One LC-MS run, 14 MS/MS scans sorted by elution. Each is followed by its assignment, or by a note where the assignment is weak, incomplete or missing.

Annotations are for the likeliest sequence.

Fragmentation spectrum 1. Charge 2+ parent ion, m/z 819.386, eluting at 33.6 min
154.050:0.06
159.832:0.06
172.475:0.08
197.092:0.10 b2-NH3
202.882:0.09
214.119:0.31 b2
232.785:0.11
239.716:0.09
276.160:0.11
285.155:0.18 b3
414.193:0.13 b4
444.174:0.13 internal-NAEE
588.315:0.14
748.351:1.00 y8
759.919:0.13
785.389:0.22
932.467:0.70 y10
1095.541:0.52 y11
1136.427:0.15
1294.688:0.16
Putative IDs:
  VNAEEYIAGPSSSADK	good
Modifications: none | Calculated monoisotopic mass: 1636.7580 Da | Bonds covered: 6 of 15 | Order not fixed by the main ion series: V1-N2, I7-A8, G9-K16

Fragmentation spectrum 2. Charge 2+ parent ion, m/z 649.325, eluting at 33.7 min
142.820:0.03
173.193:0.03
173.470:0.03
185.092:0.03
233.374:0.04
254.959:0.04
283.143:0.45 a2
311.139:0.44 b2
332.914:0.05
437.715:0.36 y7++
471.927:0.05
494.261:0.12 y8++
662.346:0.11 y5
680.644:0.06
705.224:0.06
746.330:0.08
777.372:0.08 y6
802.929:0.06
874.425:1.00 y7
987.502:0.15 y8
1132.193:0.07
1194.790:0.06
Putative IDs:
  FYLPDETERK	good
Modifications: none | Calculated monoisotopic mass: 1296.6350 Da | Bonds covered: 4 of 9 | Order not fixed by the main ion series: F1-Y2, E6-K10

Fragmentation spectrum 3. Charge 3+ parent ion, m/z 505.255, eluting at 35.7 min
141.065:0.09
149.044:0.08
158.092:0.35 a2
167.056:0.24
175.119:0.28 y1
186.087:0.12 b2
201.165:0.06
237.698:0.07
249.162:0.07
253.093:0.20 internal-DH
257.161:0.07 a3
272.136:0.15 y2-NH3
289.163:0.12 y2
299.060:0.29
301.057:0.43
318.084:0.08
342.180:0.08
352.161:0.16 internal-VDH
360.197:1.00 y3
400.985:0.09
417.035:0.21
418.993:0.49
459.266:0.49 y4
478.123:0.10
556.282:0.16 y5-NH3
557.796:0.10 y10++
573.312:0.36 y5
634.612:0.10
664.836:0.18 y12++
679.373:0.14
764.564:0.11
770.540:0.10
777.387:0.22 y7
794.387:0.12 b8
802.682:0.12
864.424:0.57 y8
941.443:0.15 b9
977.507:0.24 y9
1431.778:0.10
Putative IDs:
  NAVDHLSGFNVANR	firm
Modifications: none | Calculated monoisotopic mass: 1512.7433 Da | Bonds covered: 11 of 13 | Source protein: Splicing factor 3B subunit 6-like protein (At5g12190, Q9FMP4) | Protein positions: 72-85 | Order not fixed by the main ion series: N1-A2, V3-D4

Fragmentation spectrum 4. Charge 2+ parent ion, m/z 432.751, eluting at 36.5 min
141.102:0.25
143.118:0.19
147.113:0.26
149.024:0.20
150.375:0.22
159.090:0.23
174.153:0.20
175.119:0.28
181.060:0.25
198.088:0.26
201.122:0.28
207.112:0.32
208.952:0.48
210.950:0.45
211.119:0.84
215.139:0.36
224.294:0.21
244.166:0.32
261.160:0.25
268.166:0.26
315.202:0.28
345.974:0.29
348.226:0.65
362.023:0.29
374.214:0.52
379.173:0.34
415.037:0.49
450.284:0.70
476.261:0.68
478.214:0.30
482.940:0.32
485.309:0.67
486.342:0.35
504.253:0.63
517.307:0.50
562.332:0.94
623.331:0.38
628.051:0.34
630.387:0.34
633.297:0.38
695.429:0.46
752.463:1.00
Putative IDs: no confident match

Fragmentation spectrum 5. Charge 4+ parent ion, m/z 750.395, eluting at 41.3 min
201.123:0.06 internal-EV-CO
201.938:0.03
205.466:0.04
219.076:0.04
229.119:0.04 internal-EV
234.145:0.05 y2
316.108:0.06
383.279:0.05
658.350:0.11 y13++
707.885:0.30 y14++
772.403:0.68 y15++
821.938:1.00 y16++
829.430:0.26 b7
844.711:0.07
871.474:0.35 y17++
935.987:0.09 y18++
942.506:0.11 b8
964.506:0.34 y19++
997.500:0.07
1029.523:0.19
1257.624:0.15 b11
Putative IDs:
  IKEETEVIEGEVVEVQIDRPASSGVASK	good
Modifications: none | Calculated monoisotopic mass: 2997.5506 Da | Bonds covered: 10 of 27 | Order not fixed by the main ion series: I1-V7, Q16-A26, S27-K28

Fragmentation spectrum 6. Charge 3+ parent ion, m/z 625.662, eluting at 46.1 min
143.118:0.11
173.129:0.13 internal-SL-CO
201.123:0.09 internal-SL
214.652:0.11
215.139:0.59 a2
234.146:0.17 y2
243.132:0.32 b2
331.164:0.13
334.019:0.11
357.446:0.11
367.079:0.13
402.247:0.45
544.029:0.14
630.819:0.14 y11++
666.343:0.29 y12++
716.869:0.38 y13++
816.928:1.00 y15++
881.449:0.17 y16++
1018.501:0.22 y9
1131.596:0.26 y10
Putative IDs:
  IESLTAEIEELRGAESK	firm
Modifications: none | Calculated monoisotopic mass: 1873.9633 Da | Bonds covered: 8 of 16 | Order not fixed by the main ion series: S3-L4, E9-E15, S16-K17

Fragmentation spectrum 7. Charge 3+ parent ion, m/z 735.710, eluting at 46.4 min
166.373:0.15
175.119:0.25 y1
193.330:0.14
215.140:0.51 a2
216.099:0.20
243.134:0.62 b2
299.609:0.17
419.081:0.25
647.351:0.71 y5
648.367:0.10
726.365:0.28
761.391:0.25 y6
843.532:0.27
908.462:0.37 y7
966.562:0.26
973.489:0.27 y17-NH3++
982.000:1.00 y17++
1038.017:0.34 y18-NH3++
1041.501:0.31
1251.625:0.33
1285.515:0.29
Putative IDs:
  IEAGNVIEKEVDFNPDFIR	good
Modifications: none | Calculated monoisotopic mass: 2204.1113 Da | Bonds covered: 5 of 18 | Source protein: Multifunctional methyltransferase subunit TRM112 homolog A (TRM112A, Q8LFJ5) | Protein positions: 24-42 | Order not fixed by the main ion series: I1-E2, A3-D12, P15-I18

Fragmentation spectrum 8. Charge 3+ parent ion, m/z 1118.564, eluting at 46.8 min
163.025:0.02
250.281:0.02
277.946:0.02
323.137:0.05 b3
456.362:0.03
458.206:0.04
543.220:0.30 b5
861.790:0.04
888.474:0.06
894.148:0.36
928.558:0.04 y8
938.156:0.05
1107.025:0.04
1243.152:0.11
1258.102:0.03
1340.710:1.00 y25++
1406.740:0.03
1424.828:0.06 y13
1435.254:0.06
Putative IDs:
  [Gln->pyro-Glu]-QPNYGMPPPGSQVNRGEHPASLQTLLGIQQR	tentative

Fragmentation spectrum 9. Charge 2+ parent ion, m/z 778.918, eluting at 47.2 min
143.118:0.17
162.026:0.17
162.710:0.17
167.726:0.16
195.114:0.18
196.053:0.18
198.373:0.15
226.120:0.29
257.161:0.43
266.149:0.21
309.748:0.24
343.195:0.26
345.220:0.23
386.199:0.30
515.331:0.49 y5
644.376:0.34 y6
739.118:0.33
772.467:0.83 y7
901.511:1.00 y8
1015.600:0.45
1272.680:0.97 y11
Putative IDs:
  GGGIEELEKEVAGLR	good
Modifications: none | Calculated monoisotopic mass: 1555.8206 Da | Bonds covered: 5 of 14 | Order not fixed by the main ion series: G1-I4, E5-L7, V11-R15

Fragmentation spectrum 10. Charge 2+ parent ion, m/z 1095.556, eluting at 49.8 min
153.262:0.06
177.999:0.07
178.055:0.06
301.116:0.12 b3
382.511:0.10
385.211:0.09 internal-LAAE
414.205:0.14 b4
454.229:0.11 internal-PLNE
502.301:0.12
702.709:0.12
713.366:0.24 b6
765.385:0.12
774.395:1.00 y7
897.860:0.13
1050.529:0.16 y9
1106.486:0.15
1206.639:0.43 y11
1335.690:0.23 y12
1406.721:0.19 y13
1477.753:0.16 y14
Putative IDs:
  ADNIWLAAEGVYLPLNESSK	good
Modifications: none | Calculated monoisotopic mass: 2189.1004 Da | Bonds covered: 8 of 19 | Order not fixed by the main ion series: A1-N3, W5-L6, G10-V11, Y12-L13, P14-K20

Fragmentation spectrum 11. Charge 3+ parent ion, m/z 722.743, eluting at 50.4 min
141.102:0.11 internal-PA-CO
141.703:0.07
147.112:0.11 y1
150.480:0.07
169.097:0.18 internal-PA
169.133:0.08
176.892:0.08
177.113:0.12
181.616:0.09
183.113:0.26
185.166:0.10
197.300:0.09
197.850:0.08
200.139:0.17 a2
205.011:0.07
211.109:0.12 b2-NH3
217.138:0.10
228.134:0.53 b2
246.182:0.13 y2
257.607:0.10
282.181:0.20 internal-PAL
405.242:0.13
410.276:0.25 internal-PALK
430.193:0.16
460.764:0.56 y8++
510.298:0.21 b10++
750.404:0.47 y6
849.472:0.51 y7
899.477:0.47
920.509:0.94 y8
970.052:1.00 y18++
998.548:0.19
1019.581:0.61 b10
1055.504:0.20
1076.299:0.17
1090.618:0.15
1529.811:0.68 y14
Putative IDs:
  LNPALKPGDIQVAVFEDIVK	good
Modifications: none | Calculated monoisotopic mass: 2165.2096 Da | Bonds covered: 8 of 19 | Source protein: Protein TIC 22-like, chloroplastic (TIC22L, F4J469) | Protein positions: 265-284 | Order not fixed by the main ion series: L1-N2, P3-K6, P7-I10, Q11-V12, F15-I18

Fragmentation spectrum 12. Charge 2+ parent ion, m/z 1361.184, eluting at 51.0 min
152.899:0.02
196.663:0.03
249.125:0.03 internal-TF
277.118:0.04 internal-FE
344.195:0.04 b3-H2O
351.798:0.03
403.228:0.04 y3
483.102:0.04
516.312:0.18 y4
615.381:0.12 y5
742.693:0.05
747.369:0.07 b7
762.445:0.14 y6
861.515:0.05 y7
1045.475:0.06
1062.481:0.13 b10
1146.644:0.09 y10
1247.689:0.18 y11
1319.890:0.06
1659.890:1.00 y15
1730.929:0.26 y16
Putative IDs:
  ITFEGQADEAPDTVTGDIVFVLQQK	good
Modifications: none | Calculated monoisotopic mass: 2720.3545 Da | Bonds covered: 10 of 24 | Order not fixed by the main ion series: I1-A7, D8-E9, P11-V14, G16-I18, Q23-K25

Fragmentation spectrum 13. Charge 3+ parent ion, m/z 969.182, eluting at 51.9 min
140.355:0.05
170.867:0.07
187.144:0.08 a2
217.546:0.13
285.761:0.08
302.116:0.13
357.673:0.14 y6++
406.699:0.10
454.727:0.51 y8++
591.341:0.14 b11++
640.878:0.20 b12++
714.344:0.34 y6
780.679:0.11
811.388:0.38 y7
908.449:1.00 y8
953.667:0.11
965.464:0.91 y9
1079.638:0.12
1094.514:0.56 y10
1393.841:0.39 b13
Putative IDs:
  TLGLVLLRGEEVISMTVEGPPPPEESR	good
Modifications: none | Calculated monoisotopic mass: 2904.5267 Da | Bonds covered: 8 of 26 | Order not fixed by the main ion series: T1-E11, S14-V17, P22-R27

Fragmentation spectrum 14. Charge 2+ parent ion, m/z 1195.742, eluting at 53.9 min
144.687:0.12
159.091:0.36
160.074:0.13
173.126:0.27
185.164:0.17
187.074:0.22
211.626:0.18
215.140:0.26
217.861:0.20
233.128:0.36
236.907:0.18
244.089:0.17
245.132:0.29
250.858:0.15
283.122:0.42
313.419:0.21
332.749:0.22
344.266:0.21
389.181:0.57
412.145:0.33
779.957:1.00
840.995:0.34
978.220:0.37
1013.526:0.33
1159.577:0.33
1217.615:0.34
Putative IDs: no reliable match

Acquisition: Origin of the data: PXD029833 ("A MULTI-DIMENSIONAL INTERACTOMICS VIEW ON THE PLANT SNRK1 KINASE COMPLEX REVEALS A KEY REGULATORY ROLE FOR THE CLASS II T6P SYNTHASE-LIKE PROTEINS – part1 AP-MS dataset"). The sample is from Arabidopsis thaliana. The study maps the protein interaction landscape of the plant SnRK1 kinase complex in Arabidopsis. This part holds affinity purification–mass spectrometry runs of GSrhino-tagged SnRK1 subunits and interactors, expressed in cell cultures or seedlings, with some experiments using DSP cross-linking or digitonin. The protein sample was treated with trypsin for digestion.